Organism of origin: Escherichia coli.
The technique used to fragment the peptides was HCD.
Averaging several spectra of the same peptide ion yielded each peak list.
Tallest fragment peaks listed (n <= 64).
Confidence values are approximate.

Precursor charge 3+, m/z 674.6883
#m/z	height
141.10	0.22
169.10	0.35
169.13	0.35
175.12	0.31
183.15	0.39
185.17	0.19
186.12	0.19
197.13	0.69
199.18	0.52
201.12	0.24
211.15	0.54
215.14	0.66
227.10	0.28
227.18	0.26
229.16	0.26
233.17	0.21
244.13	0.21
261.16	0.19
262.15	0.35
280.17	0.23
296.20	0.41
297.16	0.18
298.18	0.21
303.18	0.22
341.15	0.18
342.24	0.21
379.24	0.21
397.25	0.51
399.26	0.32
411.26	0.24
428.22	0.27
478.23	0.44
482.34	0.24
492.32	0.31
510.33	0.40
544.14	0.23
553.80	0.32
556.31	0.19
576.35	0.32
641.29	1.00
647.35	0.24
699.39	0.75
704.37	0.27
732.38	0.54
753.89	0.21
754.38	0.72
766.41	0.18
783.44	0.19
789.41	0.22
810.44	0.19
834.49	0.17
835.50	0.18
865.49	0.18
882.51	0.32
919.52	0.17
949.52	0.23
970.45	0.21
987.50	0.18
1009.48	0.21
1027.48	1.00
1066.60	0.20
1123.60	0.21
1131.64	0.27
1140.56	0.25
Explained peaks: 175.12 (y(1)); 262.15 (y(2)); 478.23 (y(4)); 641.29 (y(5)); 754.38 (y(6)); 970.45 (y(8)); 1027.48 (y(9)); 1140.56 (y(10)); 227.18 (b(2)); 556.31 (b(5)); 783.44 (b(7)); 882.51 (b(8)); 766.41 (b(7)-NH3); 865.49 (b(8)-NH3); 199.18 (a(2))
Rank 1: LITNNINVLGSEIYSESR
How sure: 99%
Formula: C87H144N24O31; Intensity explained: 30%; Bonds covered: 11 of 17; Residues the ladder does not order: T3-N5, I6-N7, S11-E12, S15-E16